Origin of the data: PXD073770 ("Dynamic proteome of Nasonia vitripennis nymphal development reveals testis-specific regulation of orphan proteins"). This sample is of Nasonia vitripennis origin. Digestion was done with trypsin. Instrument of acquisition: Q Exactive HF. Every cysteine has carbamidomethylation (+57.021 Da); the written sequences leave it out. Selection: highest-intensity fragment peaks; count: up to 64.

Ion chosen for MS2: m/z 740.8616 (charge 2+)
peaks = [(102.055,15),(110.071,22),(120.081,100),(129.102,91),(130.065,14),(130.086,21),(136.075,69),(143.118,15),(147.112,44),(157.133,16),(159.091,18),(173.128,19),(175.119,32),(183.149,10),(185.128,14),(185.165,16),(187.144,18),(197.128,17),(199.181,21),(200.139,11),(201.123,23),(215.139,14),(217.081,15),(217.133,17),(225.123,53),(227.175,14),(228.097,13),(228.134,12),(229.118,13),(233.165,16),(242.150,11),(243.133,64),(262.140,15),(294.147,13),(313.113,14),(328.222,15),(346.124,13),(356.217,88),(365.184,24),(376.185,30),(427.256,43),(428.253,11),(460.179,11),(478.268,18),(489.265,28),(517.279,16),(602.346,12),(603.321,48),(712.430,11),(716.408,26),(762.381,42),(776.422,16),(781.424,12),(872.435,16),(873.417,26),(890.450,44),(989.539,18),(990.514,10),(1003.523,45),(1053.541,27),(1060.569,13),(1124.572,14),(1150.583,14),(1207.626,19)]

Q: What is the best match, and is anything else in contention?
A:
1. DGTGFLQCILNDK: secure

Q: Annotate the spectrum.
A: 120.08 imm(F) | 129.10 y1-H2O | 1003.52 y8 | 890.45 y7 | 147.11 y1 | 762.38 y6 | 376.19 y3 | 489.27 y4 | 873.42 y7-NH3 | 130.09 y1-NH3 | 1207.63 y10 | 872.44 y7-H2O | 262.14 y2 | 1150.58 y9 | 313.11 b4-H2O | 602.35 y5 | 460.18 b5-H2O

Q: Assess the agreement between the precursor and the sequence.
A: Against the calculated m/z of 740.8587, the error is +4.0 ppm.